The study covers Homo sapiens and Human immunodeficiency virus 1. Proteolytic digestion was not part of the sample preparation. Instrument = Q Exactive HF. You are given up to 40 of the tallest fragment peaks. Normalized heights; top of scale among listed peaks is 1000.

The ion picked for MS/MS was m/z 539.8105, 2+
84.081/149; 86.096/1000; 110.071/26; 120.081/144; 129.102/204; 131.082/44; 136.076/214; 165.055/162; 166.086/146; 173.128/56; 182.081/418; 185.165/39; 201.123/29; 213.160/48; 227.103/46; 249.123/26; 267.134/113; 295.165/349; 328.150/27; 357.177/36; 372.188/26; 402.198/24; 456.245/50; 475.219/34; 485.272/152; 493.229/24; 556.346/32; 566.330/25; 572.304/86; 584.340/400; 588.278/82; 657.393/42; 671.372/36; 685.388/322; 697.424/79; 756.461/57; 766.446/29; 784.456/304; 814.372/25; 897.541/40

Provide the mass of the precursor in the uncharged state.
Subtract 1.00728 from the m/z and multiply the result by 2: 1077.606 Da.

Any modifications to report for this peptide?
Nope.

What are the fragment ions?
y1 (182.081), y2 (295.165), b2 (201.123), b6 (572.304), b7 (685.388), b8 (784.456), b9 (897.541), b8-H2O (766.446), a2 (173.128), a7 (657.393), a8 (756.461), internal IV-CO (185.165), internal IV (213.160), internal GGEI (357.177), internal KGGE (372.188), immonium K-NH3 (84.081), immonium L/I (86.096), immonium Y (136.076)

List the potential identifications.
SIKGGEIVLY (confidence 90%); or GSNLTVLVLY (confidence 10%)
More than one peptide fits the precursor and some of the fragments.

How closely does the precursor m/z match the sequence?
Theoretical m/z = 539.8108, thus error = -0.5 ppm.

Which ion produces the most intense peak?
Identity of m/z 86.096: immonium L/I - the immonium ion of leucine or isoleucine.

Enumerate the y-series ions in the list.
y1 and y2.

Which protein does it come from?
Very large A-kinase anchor protein (CRYBG3, Q68DQ2, Homo sapiens), residues 1392 to 1401.